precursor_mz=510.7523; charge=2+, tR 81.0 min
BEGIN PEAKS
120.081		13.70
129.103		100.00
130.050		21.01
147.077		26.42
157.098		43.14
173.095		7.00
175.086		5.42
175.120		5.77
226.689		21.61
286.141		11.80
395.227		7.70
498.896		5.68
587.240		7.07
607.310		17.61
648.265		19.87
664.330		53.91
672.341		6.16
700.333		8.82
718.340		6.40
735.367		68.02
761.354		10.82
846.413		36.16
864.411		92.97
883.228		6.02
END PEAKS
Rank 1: GVEAGPDLLQ and a sodium ion in place of a proton (+21.982 Da), position not fixed by the fragments
ID confidence: good, 90%
Fragment assignments: 129.103 (a2) | 864.411 (y8) | 735.367 (y7) | 664.330 (y6) | 157.098 (b2) | 147.077 (y1) | 130.050 (y1-NH3) | 648.265 (b7) | 607.310 (y5) | 286.141 (b3) | 761.354 (b8) | 718.340 (y7-NH3)

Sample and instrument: The biological source of the sample is Homo sapiens. Proteolysis: trypsin. Data were collected with HCD fragmentation on Orbitrap Exploris 480.